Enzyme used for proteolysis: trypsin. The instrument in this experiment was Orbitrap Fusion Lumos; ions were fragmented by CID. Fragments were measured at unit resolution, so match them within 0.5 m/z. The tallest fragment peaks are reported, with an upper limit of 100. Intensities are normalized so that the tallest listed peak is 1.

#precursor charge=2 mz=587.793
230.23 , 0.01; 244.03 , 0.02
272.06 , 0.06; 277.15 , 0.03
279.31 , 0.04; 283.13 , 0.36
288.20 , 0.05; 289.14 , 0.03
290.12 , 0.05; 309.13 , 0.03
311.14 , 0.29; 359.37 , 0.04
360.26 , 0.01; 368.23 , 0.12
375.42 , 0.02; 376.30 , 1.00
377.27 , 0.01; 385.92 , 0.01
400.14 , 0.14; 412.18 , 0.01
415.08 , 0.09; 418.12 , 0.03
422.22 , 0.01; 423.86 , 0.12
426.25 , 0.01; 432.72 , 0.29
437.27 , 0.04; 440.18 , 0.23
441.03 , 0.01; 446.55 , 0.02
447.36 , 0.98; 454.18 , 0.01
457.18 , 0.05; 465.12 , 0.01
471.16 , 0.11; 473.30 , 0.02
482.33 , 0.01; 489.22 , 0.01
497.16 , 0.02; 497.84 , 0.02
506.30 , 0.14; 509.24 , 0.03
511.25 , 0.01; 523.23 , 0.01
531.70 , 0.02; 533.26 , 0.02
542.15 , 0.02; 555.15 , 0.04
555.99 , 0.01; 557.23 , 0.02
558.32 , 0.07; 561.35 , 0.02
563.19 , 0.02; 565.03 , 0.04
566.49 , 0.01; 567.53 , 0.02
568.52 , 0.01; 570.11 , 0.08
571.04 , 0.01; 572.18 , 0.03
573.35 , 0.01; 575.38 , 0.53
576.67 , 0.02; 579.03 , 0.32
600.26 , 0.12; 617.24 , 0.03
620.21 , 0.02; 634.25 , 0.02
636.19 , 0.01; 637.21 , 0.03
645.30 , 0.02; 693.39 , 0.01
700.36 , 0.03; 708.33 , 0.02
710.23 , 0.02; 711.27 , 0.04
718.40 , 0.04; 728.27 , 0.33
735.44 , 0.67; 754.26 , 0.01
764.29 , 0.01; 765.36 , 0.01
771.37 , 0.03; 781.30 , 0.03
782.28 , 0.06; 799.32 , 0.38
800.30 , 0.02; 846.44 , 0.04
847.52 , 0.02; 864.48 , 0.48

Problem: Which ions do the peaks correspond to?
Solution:
283.13,a2
311.14,b2
368.23,y4 2+
376.30,y1
377.27,y1 iso1
423.86,y5-H2O 2+
432.72,y5 2+
440.18,b3
441.03,b3 iso1
447.36,y2
506.30,y6 2+
558.32,y3-NH3
575.38,y3
579.03,precursor-H2O 2+
600.26,b4
710.23,b5-H2O
711.27,b5-NH3
718.40,y4-NH3
728.27,b5
735.44,y4
771.37,a6
781.30,b6-H2O
782.28,b6-NH3
799.32,b6
800.30,b6 iso1
846.44,y5-H2O
847.52,y5-H2O iso1
864.48,y5

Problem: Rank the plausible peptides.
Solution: YFEC(+57.02)QAK(+229.16) - 99%